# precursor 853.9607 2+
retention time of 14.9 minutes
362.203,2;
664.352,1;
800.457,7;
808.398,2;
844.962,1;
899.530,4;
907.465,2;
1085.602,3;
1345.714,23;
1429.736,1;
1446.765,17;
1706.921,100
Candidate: FITPYWVGTEKLPR 90%
Modified residues: none; Theoretical neutral mass: 1705.9192 Da; Mass error: -7.2 ppm; Intensity explained: 100%; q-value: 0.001; Observed mass: 1705.907 Da
Fragment matches: 800.457 [y7], 899.530 [y8], 1085.602 [y9], 1345.714 [y11], 1446.765 [y12], 362.203 [b3], 808.398 [b6], 907.465 [b7], 664.352 [y11-H2O^2], 1429.736 [y12-NH3], 844.962 [precursor-H2O^2], 1706.921 [precursor]

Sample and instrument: enzyme=trypsin. Instrument and fragmentation method: timsTOF Pro, CID.